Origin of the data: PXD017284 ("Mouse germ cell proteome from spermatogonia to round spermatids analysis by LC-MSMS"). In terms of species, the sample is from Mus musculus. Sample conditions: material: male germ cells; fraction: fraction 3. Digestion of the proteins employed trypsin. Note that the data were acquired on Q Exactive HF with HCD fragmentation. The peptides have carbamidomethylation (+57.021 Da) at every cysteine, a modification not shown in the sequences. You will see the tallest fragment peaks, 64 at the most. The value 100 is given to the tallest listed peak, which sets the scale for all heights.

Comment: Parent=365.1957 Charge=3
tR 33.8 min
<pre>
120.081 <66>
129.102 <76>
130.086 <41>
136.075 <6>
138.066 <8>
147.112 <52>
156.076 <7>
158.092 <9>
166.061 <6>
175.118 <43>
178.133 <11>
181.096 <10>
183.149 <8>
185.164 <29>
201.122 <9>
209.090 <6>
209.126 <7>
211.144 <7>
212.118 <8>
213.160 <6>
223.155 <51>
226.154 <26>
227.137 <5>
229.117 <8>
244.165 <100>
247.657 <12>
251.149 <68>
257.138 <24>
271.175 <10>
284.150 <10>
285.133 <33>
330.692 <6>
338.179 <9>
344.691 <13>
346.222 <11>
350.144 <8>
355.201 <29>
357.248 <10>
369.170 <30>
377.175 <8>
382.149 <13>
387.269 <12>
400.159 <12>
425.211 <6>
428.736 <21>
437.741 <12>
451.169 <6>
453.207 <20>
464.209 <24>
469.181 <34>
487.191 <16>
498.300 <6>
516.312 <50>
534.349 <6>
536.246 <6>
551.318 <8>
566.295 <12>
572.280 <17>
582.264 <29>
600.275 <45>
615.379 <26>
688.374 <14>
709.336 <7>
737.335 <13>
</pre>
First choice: HFN[Deamidated]SLHIPK
Match probability: 0.99
Close rivals: nothing close
Molecular formula: C51H76N14O13
Bonds covered: 7 of 8
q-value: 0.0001
Source protein: MKIAA0187 protein (Bms1, Q6ZQH0)
Organism: Mus musculus
Precursor neutral mass: 1092.565 Da
Annotated peaks: 244.165: y2 | 129.102: y1-H2O | 251.149: int LH | 120.081: Imm-F | 147.112: y1 | 223.155: int LH-CO | 600.275: b5 | 130.086: y1-NH3 | 469.181: b4-H2O | 285.133: b2 | 369.170: b6²⁺ | 582.264: b5-H2O | 226.154: y2-H2O | 257.138: a2 | 453.207: int N[Deamidated]SLH | 572.280: a5 | 487.191: b4 | 382.149: b3-H2O | 737.335: b6 | 247.657: y4²⁺ | 400.159: b3 | 357.248: y3 | 338.179: int SLH | 201.122: int SL | 183.149: int IP-CO | 211.144: int IP | 709.336: a6 | 227.137: y2-NH3